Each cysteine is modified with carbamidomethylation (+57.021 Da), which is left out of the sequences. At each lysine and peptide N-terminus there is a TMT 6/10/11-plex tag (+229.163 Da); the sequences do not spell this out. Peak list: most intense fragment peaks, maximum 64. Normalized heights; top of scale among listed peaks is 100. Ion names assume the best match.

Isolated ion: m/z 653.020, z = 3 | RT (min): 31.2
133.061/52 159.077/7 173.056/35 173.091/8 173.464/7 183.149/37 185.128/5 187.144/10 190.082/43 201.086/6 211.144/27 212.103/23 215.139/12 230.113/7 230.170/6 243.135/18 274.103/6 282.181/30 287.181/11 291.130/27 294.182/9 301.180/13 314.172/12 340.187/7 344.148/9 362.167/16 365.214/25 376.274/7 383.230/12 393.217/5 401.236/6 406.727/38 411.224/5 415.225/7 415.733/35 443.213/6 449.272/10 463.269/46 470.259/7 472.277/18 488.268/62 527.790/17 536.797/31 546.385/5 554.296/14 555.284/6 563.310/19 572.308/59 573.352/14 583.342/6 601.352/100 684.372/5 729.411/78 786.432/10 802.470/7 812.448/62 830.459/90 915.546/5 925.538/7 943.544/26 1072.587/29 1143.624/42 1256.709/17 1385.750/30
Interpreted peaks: 133.061: y1 | 190.082: y2 | 291.130: y3 | 362.167: y4 | 572.308: y6 | 401.236: b2 | 488.268: b3 | 601.352: b4 | 729.411: b5 | 830.459: b6 | 943.544: b7 | 1072.587: b8 | 1143.624: b9 | 1256.709: b10 | 1385.750: b11 | 173.056: y2-NH3 | 274.103: y3-NH3 | 554.296: y6-H2O | 555.284: y6-NH3 | 470.259: b3-H2O | 583.342: b4-H2O | 812.448: b6-H2O | 925.538: b7-H2O | 802.470: a6 | 915.546: a7 | 159.077: TG internal | 173.091: AT internal | 183.149: PI-CO internal | 185.128: AL internal | 187.144: TI-CO internal | 201.086: EA internal | 211.144: PI internal | 212.103: QT-H2O internal | 215.139: TI internal | 230.113: QT internal | 243.135: IE internal | 282.181: PIA internal | 314.172: IEA internal | 340.187: LEP internal | 383.230: PIAT internal | 411.224: ALEP internal | 443.213: EALE internal | 230.170: cleaved tag
Plausible peptides:
* GNSIQTIEALEPIATGN - 99%
Monoisotopic mass: 1956.0367 Da
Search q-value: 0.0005
Protein match: Small nuclear ribonucleoprotein G (CHLRE_13g566050v5, A8HRS8)
Residues: 61-77
Protein's organism: Chlamydomonas reinhardtii
Order not fixed by the main ion series: G1-N2, P12-I13

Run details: Sample from Chlamydomonas reinhardtii. The proteins underwent trypsin digestion. Recorded with HCD fragmentation (instrument: Orbitrap Fusion).